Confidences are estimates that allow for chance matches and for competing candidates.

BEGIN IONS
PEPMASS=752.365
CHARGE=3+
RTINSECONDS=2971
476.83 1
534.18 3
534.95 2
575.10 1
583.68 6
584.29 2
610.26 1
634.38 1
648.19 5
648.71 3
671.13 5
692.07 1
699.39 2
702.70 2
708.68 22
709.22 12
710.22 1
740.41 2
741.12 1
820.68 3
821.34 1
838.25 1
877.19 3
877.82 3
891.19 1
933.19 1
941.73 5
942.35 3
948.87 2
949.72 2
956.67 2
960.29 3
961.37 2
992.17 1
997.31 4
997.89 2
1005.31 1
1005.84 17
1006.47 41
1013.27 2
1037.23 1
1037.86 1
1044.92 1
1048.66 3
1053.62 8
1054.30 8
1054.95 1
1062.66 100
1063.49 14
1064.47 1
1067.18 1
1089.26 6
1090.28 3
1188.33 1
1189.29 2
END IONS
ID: MEHLVDINDVESEEIEQLL
Confidence in the match: firm, 99%
Other candidates: n/a
Intensity explained: 40% | Bond coverage: 4 of 18 | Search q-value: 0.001 | Cleavage: one end was not made by the enzyme
Peak labels: 534.18 -> b9++, 583.68 -> b10++, 960.29 -> y8, 961.37 -> y8 M+1, 1005.84 -> b17++, 1062.66 -> y18++ or b18++

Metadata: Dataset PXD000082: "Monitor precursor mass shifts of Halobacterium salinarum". The study covers Halobacterium salinarum and Homo sapiens. Conditions of this sample: strain: NRC-1; material: gas vesicle-depleted cell lysate; medium: complex Halobacterium medium with trace metals (CM+). Proteins were cut into peptides with trypsin. Fragmentation by CID; spectra measured on LTQ Orbitrap. Fragments were measured at unit resolution, so match them within 0.5 m/z.